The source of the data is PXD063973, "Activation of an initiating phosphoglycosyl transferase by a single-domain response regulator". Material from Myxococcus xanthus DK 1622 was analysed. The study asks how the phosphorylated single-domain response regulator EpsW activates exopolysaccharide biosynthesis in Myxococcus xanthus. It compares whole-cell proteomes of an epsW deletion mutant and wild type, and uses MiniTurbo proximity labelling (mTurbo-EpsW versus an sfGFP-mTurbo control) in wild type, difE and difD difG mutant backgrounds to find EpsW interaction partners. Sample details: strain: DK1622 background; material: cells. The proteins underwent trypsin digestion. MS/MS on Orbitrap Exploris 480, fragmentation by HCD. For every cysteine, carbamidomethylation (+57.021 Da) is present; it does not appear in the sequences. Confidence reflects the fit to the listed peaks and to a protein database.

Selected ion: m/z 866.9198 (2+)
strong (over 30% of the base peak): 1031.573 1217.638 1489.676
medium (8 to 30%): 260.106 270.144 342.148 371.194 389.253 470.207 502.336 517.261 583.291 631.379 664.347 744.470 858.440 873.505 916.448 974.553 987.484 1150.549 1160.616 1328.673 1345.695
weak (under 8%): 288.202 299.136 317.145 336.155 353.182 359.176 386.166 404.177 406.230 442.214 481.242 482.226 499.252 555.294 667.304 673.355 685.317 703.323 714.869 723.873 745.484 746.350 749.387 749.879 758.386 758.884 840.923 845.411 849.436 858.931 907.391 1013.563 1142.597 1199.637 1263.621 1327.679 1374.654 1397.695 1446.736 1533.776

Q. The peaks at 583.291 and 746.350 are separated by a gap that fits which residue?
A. Gap 163.059: tyrosine (Y), residue mass 163.063.

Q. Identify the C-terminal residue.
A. The residue is lysine (K).

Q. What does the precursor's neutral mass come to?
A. 1731.825 Da, which is the difference m/z − 1.00728 multiplied by 2.

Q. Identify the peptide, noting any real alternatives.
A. [-17.0265]-QVMQIYAATNRDDPK, high, 99%

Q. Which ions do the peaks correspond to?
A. 845.411 y7; 916.448 y8; 987.484 y9; 1150.549 y10; 342.148 b3; 470.207 b4; 583.291 b5; 746.350 b6; 1374.654 b12; 1489.676 b13; 442.214 a4; 555.294 a5; 359.176 int VMQ